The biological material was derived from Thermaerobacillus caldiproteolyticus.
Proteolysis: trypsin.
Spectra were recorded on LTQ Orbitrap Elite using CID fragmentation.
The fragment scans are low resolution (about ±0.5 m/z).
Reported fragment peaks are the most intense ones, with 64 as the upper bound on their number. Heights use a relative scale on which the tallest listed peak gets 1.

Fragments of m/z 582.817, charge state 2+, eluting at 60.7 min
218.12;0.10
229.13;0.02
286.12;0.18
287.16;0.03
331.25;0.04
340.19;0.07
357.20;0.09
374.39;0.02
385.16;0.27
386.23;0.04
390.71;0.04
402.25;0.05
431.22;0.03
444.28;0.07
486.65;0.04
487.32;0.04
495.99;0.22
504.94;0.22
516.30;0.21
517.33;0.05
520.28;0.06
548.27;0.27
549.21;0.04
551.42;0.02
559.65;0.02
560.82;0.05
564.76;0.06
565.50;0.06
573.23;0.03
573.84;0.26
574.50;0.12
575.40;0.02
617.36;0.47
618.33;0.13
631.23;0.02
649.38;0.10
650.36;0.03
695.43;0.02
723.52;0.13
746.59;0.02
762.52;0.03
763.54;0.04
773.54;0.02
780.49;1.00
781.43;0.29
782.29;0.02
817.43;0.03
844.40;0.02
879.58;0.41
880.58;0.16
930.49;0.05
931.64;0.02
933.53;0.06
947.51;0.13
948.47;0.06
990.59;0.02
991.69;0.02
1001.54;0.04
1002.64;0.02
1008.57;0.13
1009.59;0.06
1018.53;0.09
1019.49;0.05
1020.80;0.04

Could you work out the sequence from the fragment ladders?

The precursor appears at m/z 582.817 with charge 2+; its neutral mass is 1163.619 Da.

y fragments, read from the C-terminus, starting with one water and one proton (19.018):
y2 218.12: +199.10 = a mass that would fit A + K/Q
y3 331.25: +113.13 = L/I
y4 402.25: +71.00 = A
y5 516.30: +114.05 = N
y6 617.36: +101.06 = T
y7 780.49: +163.13 = Y
y8 879.58: +99.09 = V
y9 1008.57: +128.99 = E
Taking the last y ion from MH+ leaves 156.06 = a mass that would fit R, or G + V

b series read N-terminus first; origin at a proton (1.007):
b(n) 286.12: +285.11 = a mass that would fit E + R, or V + W
b(n) 385.16: +99.04 = V
b(n) 548.27: +163.11 = Y
b(n) 649.38: +101.11 = T
b(n) 947.51: +298.13 = an unresolved gap
b(n) 1018.53: +71.02 = A
From the last b ion to the whole peptide (MH+ - H2O): 128.09 = K/Q

Reading, N- to C-terminus: {156.06}EVYTNALA(K/Q) (unresolved stretches are given as masses). Any L could be I.

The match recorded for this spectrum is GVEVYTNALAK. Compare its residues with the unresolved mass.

GV weighs 156.090, for the gap of 156.06.
The peptide's calculated mass is 1163.619 Da.

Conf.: 99%
Identified fragments:
218.12  y2 +AK
331.25  y3 +L
402.25  y4 +A
516.30  y5 +N
617.36  y6 +T
780.49  y7 +Y
390.71  y7²⁺
879.58  y8 +V
1008.57  y9 +E
504.94  y9²⁺
286.12  b3 +GVE
385.16  b4 +V
548.27  b5 +Y
649.38  b6 +T
947.51  b9 +NAL
1018.53  b10 +A
762.52  y7-H2O
495.99  y9-H2O²⁺
631.23  b6-H2O
817.43  b8-NH3
930.49  b9-NH3
1001.54  b10-NH3
357.20  a4
520.28  a5
573.84  prec-H2O²⁺
386.23  b4 iso1
517.33  y5 iso1
549.21  b5 iso1
618.33  y6 iso1
650.36  b6 iso1
781.43  y7 iso1
880.58  y8 iso1
931.64  b9-NH3 iso1
948.47  b9 iso1
1002.64  b10-NH3 iso1
1009.59  y9 iso1
1019.49  b10 iso1